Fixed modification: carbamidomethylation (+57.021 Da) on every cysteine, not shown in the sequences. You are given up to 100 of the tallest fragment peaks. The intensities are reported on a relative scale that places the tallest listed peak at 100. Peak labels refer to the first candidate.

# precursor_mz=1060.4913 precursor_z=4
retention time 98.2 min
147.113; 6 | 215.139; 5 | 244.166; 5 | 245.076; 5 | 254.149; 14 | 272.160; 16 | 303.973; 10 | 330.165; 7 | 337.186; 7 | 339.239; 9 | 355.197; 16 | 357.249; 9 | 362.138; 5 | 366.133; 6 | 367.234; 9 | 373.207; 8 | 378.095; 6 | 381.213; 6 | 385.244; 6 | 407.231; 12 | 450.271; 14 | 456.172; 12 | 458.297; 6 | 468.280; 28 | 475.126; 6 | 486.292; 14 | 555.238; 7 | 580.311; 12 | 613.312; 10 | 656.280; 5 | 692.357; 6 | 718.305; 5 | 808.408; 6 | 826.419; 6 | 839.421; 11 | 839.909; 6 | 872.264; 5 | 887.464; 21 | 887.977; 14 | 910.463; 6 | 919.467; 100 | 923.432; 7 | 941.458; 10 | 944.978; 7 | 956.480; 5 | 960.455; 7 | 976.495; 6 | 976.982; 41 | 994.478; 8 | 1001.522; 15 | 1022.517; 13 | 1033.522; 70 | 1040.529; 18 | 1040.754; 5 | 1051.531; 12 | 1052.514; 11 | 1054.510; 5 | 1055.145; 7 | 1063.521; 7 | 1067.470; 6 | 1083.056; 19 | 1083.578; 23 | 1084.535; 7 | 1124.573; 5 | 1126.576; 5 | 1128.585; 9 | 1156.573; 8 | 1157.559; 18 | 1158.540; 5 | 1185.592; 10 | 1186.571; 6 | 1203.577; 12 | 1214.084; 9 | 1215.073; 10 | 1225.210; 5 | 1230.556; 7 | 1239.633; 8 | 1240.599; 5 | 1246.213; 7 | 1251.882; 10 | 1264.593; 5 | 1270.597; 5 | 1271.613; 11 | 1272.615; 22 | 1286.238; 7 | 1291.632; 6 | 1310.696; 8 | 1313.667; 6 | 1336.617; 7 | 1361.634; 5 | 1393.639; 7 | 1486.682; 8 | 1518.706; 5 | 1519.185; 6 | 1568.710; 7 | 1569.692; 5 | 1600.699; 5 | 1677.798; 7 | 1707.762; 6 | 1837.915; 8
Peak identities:
y1+: 147.113
internal TI: 215.139
a3+: 244.166
internal DE: 245.076
b3-H2O+: 254.149
b3+: 272.160
a4+: 357.249
internal DM[Oxidation]V: 362.138
b4-H2O+: 367.234
internal GTIT: 373.207
internal DDM[Oxidation]: 378.095
b4+: 385.244
y3+: 407.231
internal PDGAD: 456.172
a5+: 458.297
b5-H2O+: 468.280
b5+: 486.292
internal PDGADV: 555.238
y16+++: 613.312
y6+: 692.357
b9-H2O+: 808.408
b9+: 826.419
y7+: 839.421
y16-CH4SO++: 887.464
y16-H2O++: 910.463
y16++: 919.467
b10-H2O+: 923.432
b10+: 941.458
y17-CH4SO++: 944.978
y8+: 976.495
y17++: 976.982
y18-CH4SO++: 1001.522
b11-H2O+: 1022.517
y18++: 1033.522
b11+: 1040.529
y9+: 1063.521
y19++: 1083.056
y20-CH4SO++: 1124.573
y20++: 1156.573
b12-H2O+: 1185.592
b12+: 1203.577
y21++: 1214.084
y33+++: 1251.882
y22++: 1271.613
b13-H2O+: 1272.615
y11+: 1313.667
y24-CH4SO++: 1361.634
y24++: 1393.639
y26++: 1518.706
b15+: 1568.710
y16+: 1837.915
Top candidate: LGTITPDGADVYSYDEDDM[Oxidation]VLDPNLAEHLSHFGIDM[Oxidation]LK
Probability: 0.99
Other contenders: none
Error: +0.3 ppm; Share of listed intensity explained: 64%; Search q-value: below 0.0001; Protein's organism: Bos taurus; Order not fixed by the main ion series: L1-T3, P6-A9, S13-Y14, P23-E27, H28-L29, G33-D35, M36-L37
Probable second peptide in the scan: LLAETHYQLGLAYGYNSQYDEAVAQFSK (3+), giving y3+ 381.213, y5+ 580.311, b8+ 956.480, y9+ 994.478, y13+ 1486.682

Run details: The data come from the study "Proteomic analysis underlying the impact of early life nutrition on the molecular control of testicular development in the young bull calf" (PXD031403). The biological material was derived from Bos taurus. Recorded for this sample: material: testes parenchyma. The digestion used trypsin. Run on Q Exactive, fragmented with HCD.